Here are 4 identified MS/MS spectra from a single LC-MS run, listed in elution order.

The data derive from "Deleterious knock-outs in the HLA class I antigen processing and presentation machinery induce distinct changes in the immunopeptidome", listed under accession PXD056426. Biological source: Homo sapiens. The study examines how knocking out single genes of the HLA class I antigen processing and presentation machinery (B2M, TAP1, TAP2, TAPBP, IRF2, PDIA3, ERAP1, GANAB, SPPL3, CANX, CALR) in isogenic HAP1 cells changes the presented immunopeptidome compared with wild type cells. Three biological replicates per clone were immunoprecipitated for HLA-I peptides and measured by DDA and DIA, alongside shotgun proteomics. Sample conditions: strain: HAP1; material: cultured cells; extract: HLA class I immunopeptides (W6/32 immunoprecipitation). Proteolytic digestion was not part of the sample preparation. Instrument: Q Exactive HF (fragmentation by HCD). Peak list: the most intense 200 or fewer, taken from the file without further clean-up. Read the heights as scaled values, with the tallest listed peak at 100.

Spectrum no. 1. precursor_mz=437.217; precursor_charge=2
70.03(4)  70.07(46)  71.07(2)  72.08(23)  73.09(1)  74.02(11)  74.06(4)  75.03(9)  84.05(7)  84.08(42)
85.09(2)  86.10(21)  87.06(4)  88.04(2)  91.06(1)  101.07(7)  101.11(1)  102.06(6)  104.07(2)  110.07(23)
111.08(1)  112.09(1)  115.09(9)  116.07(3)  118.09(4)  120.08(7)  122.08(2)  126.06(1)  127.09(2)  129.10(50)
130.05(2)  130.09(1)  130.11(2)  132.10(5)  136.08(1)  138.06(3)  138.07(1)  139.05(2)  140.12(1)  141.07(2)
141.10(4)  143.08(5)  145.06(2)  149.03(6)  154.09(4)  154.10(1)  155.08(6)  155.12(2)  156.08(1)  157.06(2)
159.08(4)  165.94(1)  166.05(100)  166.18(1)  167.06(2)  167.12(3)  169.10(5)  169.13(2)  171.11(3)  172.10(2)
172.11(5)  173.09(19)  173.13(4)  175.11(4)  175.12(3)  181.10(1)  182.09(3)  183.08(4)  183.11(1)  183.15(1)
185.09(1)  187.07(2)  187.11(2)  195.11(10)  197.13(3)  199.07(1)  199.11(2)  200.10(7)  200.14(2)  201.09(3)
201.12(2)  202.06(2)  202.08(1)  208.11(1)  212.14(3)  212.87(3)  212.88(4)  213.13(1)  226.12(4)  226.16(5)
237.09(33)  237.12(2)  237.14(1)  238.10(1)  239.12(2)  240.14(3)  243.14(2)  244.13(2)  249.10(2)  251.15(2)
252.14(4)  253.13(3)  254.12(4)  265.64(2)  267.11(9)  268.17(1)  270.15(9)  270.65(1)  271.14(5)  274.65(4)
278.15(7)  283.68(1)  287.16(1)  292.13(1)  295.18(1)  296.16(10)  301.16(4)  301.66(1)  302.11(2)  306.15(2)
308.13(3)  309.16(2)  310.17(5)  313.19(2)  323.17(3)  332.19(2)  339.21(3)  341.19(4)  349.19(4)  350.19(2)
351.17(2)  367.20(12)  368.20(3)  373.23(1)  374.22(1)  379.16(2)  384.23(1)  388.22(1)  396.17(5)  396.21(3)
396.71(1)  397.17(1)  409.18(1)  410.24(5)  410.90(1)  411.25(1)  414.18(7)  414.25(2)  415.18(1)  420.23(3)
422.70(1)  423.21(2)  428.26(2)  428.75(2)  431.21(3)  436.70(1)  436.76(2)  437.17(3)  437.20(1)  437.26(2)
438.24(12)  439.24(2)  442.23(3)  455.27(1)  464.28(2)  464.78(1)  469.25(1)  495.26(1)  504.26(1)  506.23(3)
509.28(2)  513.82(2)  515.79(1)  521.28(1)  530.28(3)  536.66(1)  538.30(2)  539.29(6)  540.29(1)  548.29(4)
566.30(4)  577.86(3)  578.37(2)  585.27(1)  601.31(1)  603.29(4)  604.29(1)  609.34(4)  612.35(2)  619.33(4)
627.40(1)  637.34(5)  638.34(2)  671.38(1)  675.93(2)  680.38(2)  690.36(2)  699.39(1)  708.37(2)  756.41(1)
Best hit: QAAPPTAAM[Oxidation]
Probability: 90%
Fragment matches: 166.05 y1; 237.09 y2; 308.13 y3; 409.18 y4; 506.23 y5; 603.29 y6; 200.10 b2; 271.14 b3; 368.20 b4; 566.30 b6; 637.34 b7; 708.37 b8; 102.06 y1-64; 173.09 y2-64; 244.13 y3-64; 442.23 y5-64; 539.29 y6-64; 585.27 y6-18; 182.09 b2-18; 183.08 b2-17; 253.13 b3-18; 254.12 b3-17; 350.19 b4-18; 351.17 b4-17; 548.29 b6-18; 619.33 b7-18; 690.36 b8-18; 101.07 a1; 172.11 a2; 538.30 a6; 609.34 a7; 680.38 a8; 240.14 internal AAP; 252.14 internal PTA-18; 270.15 internal PTA; 278.15 internal PPT-18; 296.16 internal PPT; 341.19 internal PTAA; 367.20 internal APPT; 438.24 internal PPTAA; 70.07 imm(P); 74.06 imm(T); 84.05 imm(Q-17); 71.07 imm(P) iso1; 167.06 y1 iso1; 238.10 y2 iso1; 439.24 internal PPTAA iso1; 540.29 y6-64 iso1; 604.29 y6 iso1; 638.34 b7 iso1

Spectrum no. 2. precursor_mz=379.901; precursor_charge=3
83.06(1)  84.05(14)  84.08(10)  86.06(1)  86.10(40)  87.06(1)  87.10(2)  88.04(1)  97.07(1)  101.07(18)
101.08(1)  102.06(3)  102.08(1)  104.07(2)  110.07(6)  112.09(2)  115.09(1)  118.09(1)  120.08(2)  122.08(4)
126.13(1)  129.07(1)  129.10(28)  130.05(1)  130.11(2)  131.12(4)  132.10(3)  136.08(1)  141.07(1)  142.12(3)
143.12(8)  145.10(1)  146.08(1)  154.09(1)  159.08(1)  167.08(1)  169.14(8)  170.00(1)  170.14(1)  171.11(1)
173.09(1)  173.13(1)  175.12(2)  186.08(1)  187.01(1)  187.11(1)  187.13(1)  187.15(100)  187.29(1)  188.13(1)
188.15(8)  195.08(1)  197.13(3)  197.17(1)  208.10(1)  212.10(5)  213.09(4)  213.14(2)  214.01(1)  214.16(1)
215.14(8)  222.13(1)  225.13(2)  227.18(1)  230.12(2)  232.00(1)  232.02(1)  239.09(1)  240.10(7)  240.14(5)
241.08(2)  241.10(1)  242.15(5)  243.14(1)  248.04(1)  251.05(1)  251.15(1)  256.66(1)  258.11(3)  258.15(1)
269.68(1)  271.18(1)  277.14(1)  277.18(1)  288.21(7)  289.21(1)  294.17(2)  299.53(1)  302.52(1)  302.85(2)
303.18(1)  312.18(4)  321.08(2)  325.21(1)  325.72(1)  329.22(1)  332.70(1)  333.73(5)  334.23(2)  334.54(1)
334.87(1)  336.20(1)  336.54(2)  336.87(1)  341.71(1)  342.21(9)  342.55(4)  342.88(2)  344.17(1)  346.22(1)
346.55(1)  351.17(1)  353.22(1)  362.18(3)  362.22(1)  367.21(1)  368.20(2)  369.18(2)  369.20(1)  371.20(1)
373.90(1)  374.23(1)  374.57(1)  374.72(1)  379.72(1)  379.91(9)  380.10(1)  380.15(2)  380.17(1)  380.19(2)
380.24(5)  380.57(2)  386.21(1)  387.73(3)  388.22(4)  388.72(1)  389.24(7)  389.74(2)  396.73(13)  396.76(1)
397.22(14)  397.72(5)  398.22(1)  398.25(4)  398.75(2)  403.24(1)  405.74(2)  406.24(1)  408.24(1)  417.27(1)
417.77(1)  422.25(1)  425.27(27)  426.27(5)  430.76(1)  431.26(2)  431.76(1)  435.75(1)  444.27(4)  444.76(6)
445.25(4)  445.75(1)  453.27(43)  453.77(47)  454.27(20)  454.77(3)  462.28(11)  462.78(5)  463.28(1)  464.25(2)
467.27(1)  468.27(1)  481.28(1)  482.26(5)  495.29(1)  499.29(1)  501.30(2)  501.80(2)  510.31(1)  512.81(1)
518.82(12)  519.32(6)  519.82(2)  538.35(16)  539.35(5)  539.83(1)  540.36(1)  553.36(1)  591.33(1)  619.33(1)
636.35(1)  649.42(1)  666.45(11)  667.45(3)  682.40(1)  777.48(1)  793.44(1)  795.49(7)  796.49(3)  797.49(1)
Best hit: TLQEKIHRL
Probability: 99%
Fragment matches: 132.10 y1; 288.21 y2; 425.27 y3; 213.14 y3^2; 538.35 y4; 269.68 y4^2; 666.45 y5; 333.73 y5^2; 795.49 y6; 398.25 y6^2; 462.28 y7^2; 518.82 y8^2; 346.22 y8^3; 215.14 b2; 271.18 y2-17; 408.24 y3-17; 649.42 y5-17; 325.21 y5-17^2; 777.48 y6-18; 389.24 y6-18^2; 453.27 y7-18^2; 453.77 y7-17^2; 510.31 y8-17^2; 197.13 b2-18; 187.15 a2; 373.90 precursor-18^3; 214.16 internal LQ-28; 230.12 internal QE-28; 240.10 internal QE-18; 240.14 internal EK-18; 242.15 internal LQ; 251.15 internal IH; 258.11 internal QE; 258.15 internal EK; 294.17 internal HR; 368.20 internal QEK-18; 371.20 internal LQE; 386.21 internal QEK; 499.29 internal LQEK; 84.05 imm(E-18); 84.08 imm(K-17); 86.10 imm(L/I); 101.07 imm(Q); 102.06 imm(E); 110.07 imm(H); 112.09 imm(R-17); 87.10 imm(L/I) iso1; 102.08 imm(Q) iso1; 188.15 a2 iso1; 241.10 internal QE-18 iso1; 289.21 y2 iso1; 325.72 y5-17^2 iso1; 334.23 y5^2 iso1; 346.55 y8^3 iso1; 369.20 internal QEK-18 iso1; 374.23 precursor-18^3 iso1; 374.57 precursor-18^3 iso2; 389.74 y6-18^2 iso1; 398.75 y6^2 iso1; 426.27 y3 iso1; 454.27 y7-17^2 iso1; 454.77 y7-17^2 iso2; 462.78 y7^2 iso1; 463.28 y7^2 iso2; 519.32 y8^2 iso1; 519.82 y8^2 iso2; 539.35 y4 iso1; 540.36 y4 iso2; 667.45 y5 iso1; 796.49 y6 iso1; 797.49 y6 iso2

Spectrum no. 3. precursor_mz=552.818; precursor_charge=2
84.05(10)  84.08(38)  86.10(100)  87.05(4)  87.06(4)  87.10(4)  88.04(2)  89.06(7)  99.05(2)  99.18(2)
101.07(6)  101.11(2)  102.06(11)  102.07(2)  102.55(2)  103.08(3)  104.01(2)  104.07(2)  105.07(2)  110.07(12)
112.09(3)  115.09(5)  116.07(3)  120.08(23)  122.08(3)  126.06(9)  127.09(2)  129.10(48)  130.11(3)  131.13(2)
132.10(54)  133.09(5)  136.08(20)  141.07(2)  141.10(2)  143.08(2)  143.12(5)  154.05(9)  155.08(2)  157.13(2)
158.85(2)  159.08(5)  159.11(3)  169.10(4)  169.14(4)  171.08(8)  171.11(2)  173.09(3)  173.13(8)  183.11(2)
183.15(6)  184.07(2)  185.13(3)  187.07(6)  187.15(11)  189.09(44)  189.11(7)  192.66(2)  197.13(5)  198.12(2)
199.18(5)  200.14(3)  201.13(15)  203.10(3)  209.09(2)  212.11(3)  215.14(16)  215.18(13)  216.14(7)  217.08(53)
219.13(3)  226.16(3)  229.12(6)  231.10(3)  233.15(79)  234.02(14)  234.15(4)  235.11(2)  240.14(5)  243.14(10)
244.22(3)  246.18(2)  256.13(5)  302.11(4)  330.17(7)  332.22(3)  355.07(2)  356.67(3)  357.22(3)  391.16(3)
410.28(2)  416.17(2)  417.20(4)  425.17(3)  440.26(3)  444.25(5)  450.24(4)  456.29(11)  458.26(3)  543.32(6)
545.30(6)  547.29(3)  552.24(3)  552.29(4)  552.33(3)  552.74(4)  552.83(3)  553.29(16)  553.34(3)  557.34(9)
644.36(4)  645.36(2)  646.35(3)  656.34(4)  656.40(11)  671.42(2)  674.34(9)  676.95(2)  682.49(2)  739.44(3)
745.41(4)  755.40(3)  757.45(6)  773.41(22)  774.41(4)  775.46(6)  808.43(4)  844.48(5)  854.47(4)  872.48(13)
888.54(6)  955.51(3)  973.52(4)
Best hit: SELSKEVVTL
Probability: 99%
Fragment matches: 132.10 y1; 233.15 y2; 332.22 y3; 775.46 y7; 888.54 y8; 217.08 b2; 330.17 b3; 417.20 b4; 545.30 b5; 674.34 b6; 773.41 b7; 872.48 b8; 973.52 b9; 215.14 y2-18; 757.45 y7-18; 755.40 b7-18; 854.47 b8-18; 189.09 a2; 646.35 a6; 745.41 a7; 844.48 a8; 173.13 internal LS-28; 183.11 internal LS-18; 198.12 internal SK-18; 201.13 internal LS; 216.14 internal SK; 229.12 internal EV; 243.14 internal EL; 357.22 internal KEV; 444.25 internal SKEV; 456.29 internal KEVV; 458.26 internal ELSK; 84.05 imm(E-18); 84.08 imm(K-17); 86.10 imm(L/I); 101.11 imm(K); 102.06 imm(E); 87.10 imm(L/I) iso1; 234.15 y2 iso1; 774.41 b7 iso1

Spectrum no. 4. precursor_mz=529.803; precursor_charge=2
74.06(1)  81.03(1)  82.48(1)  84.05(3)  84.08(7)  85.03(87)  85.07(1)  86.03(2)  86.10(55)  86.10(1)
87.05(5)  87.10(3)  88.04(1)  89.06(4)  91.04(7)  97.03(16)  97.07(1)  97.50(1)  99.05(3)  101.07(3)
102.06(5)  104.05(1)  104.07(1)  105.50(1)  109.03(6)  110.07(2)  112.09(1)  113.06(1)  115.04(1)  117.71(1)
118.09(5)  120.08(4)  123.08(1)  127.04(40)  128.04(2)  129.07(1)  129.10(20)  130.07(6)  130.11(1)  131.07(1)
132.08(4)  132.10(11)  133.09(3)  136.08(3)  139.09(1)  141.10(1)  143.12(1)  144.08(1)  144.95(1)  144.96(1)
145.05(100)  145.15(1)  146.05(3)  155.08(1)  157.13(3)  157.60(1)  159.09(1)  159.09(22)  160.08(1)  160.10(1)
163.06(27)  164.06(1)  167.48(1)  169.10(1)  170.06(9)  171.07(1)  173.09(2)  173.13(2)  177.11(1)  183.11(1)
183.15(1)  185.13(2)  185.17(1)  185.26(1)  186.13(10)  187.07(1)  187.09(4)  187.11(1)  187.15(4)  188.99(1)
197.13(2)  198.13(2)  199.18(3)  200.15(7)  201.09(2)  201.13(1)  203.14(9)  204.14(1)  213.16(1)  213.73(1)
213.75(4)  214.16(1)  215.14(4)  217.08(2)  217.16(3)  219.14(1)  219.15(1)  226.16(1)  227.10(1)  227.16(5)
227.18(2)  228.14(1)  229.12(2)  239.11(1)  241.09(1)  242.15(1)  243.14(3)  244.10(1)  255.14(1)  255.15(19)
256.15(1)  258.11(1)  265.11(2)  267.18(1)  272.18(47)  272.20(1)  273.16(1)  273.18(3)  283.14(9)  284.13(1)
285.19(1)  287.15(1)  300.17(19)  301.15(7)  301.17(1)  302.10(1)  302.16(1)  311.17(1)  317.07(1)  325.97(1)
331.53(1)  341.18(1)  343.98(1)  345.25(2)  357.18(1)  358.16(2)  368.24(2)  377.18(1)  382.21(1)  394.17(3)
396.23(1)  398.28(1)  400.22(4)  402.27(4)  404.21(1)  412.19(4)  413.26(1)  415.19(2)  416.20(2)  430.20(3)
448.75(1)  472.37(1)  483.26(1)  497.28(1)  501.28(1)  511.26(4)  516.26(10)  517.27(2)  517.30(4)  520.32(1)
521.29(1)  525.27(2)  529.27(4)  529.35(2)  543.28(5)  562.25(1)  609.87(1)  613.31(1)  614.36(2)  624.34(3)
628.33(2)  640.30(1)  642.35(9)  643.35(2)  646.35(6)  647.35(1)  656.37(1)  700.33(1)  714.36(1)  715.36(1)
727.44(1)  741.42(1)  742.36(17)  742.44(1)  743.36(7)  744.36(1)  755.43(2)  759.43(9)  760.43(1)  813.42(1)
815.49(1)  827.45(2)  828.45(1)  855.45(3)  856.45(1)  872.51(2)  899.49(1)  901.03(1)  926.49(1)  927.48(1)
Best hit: WLIEDGKVV
Probability: 99%
Fragment matches: 118.09 y1; 217.16 y2; 345.25 y3; 402.27 y4; 517.30 y5; 646.35 y6; 759.43 y7; 872.51 y8; 300.17 b2; 413.26 b3; 628.33 y6-18; 741.42 y7-18; 272.18 a2; 521.29 precursor-17^2; 285.19 internal GKV; 301.15 internal DGK; 302.10 internal EDG; 358.16 internal IED; 400.22 internal DGKV; 415.19 internal IEDG; 430.20 internal EDGK; 84.05 imm(E-18); 84.08 imm(K-17); 86.10 imm(L/I); 88.04 imm(D); 102.06 imm(E); 159.09 imm(W); 87.10 imm(L/I) iso1; 160.10 imm(W) iso1; 273.18 a2 iso1; 301.17 b2 iso1; 302.16 internal DGK iso1; 647.35 y6 iso1; 760.43 y7 iso1